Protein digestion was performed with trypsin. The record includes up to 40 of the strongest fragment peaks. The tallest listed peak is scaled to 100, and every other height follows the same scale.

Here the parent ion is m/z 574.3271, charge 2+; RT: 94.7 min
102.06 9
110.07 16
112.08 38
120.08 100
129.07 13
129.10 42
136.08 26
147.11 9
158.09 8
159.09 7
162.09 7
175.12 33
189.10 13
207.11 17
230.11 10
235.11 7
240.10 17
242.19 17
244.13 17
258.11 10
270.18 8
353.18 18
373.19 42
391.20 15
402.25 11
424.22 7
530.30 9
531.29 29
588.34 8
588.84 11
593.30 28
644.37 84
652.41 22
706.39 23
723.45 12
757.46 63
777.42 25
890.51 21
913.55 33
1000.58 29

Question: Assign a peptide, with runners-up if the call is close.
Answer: FSK[+27.9949]ILENLR, 90%

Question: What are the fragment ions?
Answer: 102.06 is imm(E) | 120.08 is imm(F) | 158.09 is y1-NH3+ | 175.12 is y1+ | 207.11 is a2+ | 235.11 is b2+ | 242.19 is K[+27.9949]I-CO internal | 244.13 is b4-NH3++ | 270.18 is K[+27.9949]I internal | 373.19 is b3-H2O+ | 391.20 is b3+ | 402.25 is y3+ | 531.29 is y4+ | 644.37 is y5+ | 757.46 is y6+ | 913.55 is y7+ | 1000.58 is y8+